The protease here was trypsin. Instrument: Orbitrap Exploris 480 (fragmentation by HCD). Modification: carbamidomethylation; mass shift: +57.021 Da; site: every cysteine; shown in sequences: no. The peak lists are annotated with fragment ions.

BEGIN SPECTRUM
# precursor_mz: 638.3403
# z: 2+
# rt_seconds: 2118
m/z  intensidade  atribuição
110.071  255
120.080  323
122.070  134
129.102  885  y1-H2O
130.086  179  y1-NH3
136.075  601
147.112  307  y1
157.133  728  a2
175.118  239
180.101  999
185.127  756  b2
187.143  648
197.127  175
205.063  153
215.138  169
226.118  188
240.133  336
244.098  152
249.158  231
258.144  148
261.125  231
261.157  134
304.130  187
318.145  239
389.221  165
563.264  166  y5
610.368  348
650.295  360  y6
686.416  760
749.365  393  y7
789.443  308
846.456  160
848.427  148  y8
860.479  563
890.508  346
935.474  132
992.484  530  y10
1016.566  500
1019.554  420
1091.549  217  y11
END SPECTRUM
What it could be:
  ALVGSVVSSVN[+0.9840]DK | good
Formula: C54H94N14O21
Backbone bonds with an ion: 7 of 12
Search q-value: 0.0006
Order not fixed by the main ion series: A1-L2, G4-S5, S9-D12